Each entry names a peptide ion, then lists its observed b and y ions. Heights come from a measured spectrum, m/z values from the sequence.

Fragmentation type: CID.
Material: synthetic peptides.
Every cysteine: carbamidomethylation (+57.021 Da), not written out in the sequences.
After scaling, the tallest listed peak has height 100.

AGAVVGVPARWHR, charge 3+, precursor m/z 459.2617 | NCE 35
(129.066 1%) = b2; (175.119 2%) = y1; (200.103 13%) = b3
(249.632 1%) = y3²⁺; (299.171 34%) = b4; (312.178 1%) = y2
(363.201 1%) = y5²⁺; (398.240 46%) = b5; (411.728 9%) = y6²⁺
(439.764 2%) = b10²⁺; (489.773 100%) = y8²⁺; (532.804 1%) = b11²⁺
(539.307 98%) = y9²⁺; (554.330 3%) = b7; (588.841 32%) = y10²⁺
(601.333 1%) = b12²⁺; (624.360 13%) = y11²⁺; (651.382 1%) = b8
(652.870 7%) = y12²⁺; (654.358 2%) = y4; (725.395 1%) = y5
(822.448 1%) = y6

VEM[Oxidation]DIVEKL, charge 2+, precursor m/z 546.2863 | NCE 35
(229.118 33%) = b2; (260.197 40%) = y2; (376.154 17%) = b3
(389.239 39%) = y3; (432.231 18%) = y7²⁺; (480.739 23%) = b8²⁺
(488.308 64%) = y4; (491.181 15%) = b4; (496.752 21%) = y8²⁺
(601.392 11%) = y5; (604.265 45%) = b5; (703.333 41%) = b6
(716.419 38%) = y6; (832.376 76%) = b7; (863.454 100%) = y7
(960.471 20%) = b8; (992.497 11%) = y8

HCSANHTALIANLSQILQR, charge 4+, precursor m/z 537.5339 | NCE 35
(175.119 8%) = y1; (208.634 1%) = y3²⁺; (265.176 5%) = y4²⁺
(270.110 1%) = b7³⁺; (285.608 1%) = b5²⁺; (298.097 3%) = b2
(303.178 28%) = y2; (329.206 8%) = y5²⁺; (331.484 1%) = b9³⁺
(354.138 3%) = b6²⁺; (369.178 2%) = b10³⁺; (372.722 12%) = y6²⁺
(385.129 5%) = b3; (392.857 2%) = b11³⁺; (404.661 5%) = b7²⁺
(416.262 68%) = y3; (429.264 8%) = y7²⁺; (430.872 14%) = b12³⁺
(440.180 4%) = b8²⁺; (468.566 74%) = b13³⁺; (486.285 22%) = y8²⁺
(496.722 5%) = b9²⁺; (497.577 78%) = b14³⁺; (529.346 73%) = y4
(553.264 9%) = b10²⁺; (564.657 1%) = y15³⁺; (577.958 95%) = b16³⁺
(578.346 95%) = y10²⁺; (588.336 10%) = y16³⁺; (588.783 10%) = b11²⁺
(615.653 48%) = b17³⁺; (634.888 7%) = y11²⁺; (645.804 100%) = b12²⁺
(657.404 40%) = y5; (658.339 16%) = b18³⁺; (670.406 3%) = y12²⁺
(670.690 3%) = y18³⁺; (702.346 41%) = b13²⁺; (707.268 2%) = b6
(720.930 2%) = y13²⁺; (744.436 28%) = y6; (745.862 20%) = b14²⁺
(808.315 1%) = b7; (809.891 62%) = b15²⁺; (846.481 1%) = y15²⁺
(857.520 5%) = y7; (866.433 14%) = b16²⁺; (882.000 1%) = y16²⁺
(987.005 1%) = b18²⁺; (992.437 1%) = b9; (1005.531 1%) = y18²⁺
(1042.600 1%) = y9

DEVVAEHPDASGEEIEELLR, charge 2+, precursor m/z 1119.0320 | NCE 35
(344.145 2%) = b3; (401.287 1%) = y3; (443.214 2%) = b4
(514.251 2%) = b5; (530.330 3%) = y4; (532.238 1%) = b10²⁺
(575.754 1%) = b11²⁺; (604.265 1%) = b12²⁺; (623.320 1%) = y11²⁺
(643.293 4%) = b6; (659.372 2%) = y5; (668.786 1%) = b13²⁺
(729.360 4%) = y13²⁺; (733.307 1%) = b14²⁺; (772.456 4%) = y6
(780.352 25%) = b7; (789.850 1%) = b15²⁺; (797.889 13%) = y14²⁺
(854.371 1%) = b16²⁺; (862.410 4%) = y15²⁺; (877.405 1%) = b8
(897.929 13%) = y16²⁺; (901.499 5%) = y7; (918.892 1%) = b17²⁺
(975.434 1%) = b18²⁺; (992.432 8%) = b9; (996.997 11%) = y18²⁺
(1030.542 2%) = y8; (1031.976 1%) = b19²⁺; (1063.469 5%) = b10
(1087.563 6%) = y9; (1150.501 2%) = b11; (1174.595 8%) = y10
(1207.523 1%) = b12; (1245.632 23%) = y11; (1336.565 3%) = b13
(1360.659 7%) = y12; (1457.712 100%) = y13; (1465.608 3%) = b14
(1578.692 2%) = b15; (1594.771 18%) = y14; (1707.734 3%) = b16
(1723.813 5%) = y15; (1794.850 5%) = y16; (1836.777 2%) = b17
(1893.919 1%) = y17; (1949.861 1%) = b18; (1992.987 1%) = y18

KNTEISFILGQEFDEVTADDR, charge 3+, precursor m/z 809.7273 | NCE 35
(237.121 1%) = b4²⁺; (243.145 1%) = b2; (289.132 1%) = y5²⁺
(290.146 23%) = y2; (337.179 1%) = b6²⁺; (344.193 3%) = b3
(403.188 1%) = y7²⁺; (405.173 23%) = y3; (467.256 7%) = b8²⁺
(473.235 5%) = b4; (476.210 44%) = y4; (523.798 8%) = b9²⁺
(534.236 6%) = y9²⁺; (552.308 2%) = b10²⁺; (577.258 100%) = y5
(586.320 22%) = b5; (598.757 6%) = y10²⁺; (616.338 12%) = b11²⁺
(662.786 9%) = y11²⁺; (673.352 24%) = b6; (676.326 43%) = y6
(680.859 33%) = b12²⁺; (691.297 27%) = y12²⁺; (747.839 38%) = y13²⁺
(754.393 24%) = b13²⁺; (804.381 1%) = y14²⁺; (811.907 4%) = b14²⁺
(820.420 21%) = b7; (876.428 33%) = b15²⁺; (877.915 14%) = y15²⁺
(920.396 59%) = y8; (921.431 41%) = y16²⁺; (925.962 45%) = b16²⁺
(933.504 56%) = b8; (976.486 59%) = b17²⁺; (977.973 14%) = y17²⁺
(1012.005 24%) = b18²⁺; (1042.495 7%) = y18²⁺; (1046.588 42%) = b9
(1067.464 56%) = y9; (1069.518 35%) = b19²⁺; (1093.018 5%) = y19²⁺
(1103.609 11%) = b10; (1127.031 10%) = b20²⁺; (1196.507 22%) = y10
(1231.668 7%) = b11; (1324.565 4%) = y11; (1360.711 7%) = b12
(1381.587 17%) = y12; (1494.671 2%) = y13; (1507.779 1%) = b13
(1607.755 1%) = y14; (1622.806 1%) = b14; (1751.849 1%) = b15
(1754.823 1%) = y15; (1850.917 1%) = b16

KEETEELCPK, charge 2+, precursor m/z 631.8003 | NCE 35
(244.166 33%) = y2; (258.145 6%) = b2; (309.142 1%) = b5²⁺
(387.187 9%) = b3; (388.186 2%) = y6²⁺; (404.196 23%) = y3
(430.206 1%) = b7²⁺; (488.235 3%) = b4; (503.232 1%) = y8²⁺
(510.221 1%) = b8²⁺; (517.280 35%) = y4; (558.747 1%) = b9²⁺
(567.753 1%) = y9²⁺; (617.278 10%) = b5; (646.323 25%) = y5
(746.320 19%) = b6; (775.365 23%) = y6; (859.404 17%) = b7
(876.413 48%) = y7; (1005.456 75%) = y8; (1019.435 49%) = b8
(1116.488 12%) = b9; (1134.498 100%) = y9